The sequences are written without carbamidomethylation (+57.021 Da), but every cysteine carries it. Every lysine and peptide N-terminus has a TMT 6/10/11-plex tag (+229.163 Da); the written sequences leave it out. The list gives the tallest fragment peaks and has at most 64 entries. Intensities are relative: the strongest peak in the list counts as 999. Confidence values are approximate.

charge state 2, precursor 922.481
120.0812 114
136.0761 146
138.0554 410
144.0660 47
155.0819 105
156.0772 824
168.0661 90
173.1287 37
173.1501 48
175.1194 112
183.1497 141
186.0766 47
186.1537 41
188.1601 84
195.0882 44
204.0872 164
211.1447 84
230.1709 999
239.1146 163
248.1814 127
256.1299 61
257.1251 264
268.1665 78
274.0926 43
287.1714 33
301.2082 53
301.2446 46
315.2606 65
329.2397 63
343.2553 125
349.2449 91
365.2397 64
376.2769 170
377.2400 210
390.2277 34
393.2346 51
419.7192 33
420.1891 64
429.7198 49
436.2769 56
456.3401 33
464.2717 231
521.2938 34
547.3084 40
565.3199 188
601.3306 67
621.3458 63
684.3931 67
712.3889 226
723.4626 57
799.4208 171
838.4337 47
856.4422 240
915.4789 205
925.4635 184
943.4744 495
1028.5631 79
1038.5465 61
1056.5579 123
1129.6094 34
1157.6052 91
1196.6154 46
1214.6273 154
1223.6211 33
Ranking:
#1 FSTFSGSITGPLYTH 0.99
Modified residues: only the fixed ones; Formula: C83[13C]4H127N18[15N]O25; Calculated mass: 1842.9355 Da; Intensity explained: 72%; Backbone bonds with an ion: 13 of 14; Organism: Mus musculus; Neutral mass: 1842.947 Da; Cleavage: one end was not made by the enzyme
Peak annotations: 120.0812 -> imm(F), 136.0761 -> imm(Y), 155.0819 -> int GP, 156.0772 -> y(1)+, 183.1497 -> int PL-CO, 211.1447 -> int PL, 230.1709 -> intact tag, 239.1146 -> y(2)-H2O+, 256.1299 -> int TGP, 257.1251 -> y(2)+, 268.1665 -> int GPL, 349.2449 -> a(1)+, 377.2400 -> b(1)+, 420.1891 -> y(3)+, 436.2769 -> a(2)+, 464.2717 -> b(2)+, 547.3084 -> b(3)-H2O+, 565.3199 -> b(3)+, 684.3931 -> a(4)+, 712.3889 -> b(4)+, 799.4208 -> b(5)+, 838.4337 -> b(6)-H2O+, 856.4422 -> b(6)+, 915.4789 -> a(7)+, 925.4635 -> b(7)-H2O+, 943.4744 -> b(7)+, 1028.5631 -> a(8)+, 1038.5465 -> b(8)-H2O+, 1056.5579 -> b(8)+, 1129.6094 -> a(9)+, 1157.6052 -> b(9)+, 1196.6154 -> b(10)-H2O+, 1214.6273 -> b(10)+

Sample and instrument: The analysed material came from Mus musculus. Sample details: material: spinal cord, Triton X-100 insoluble fraction; extract: 0.5% Triton X-100 insoluble fraction. The enzyme used for digestion was trypsin. MS/MS acquired on Orbitrap Fusion Lumos.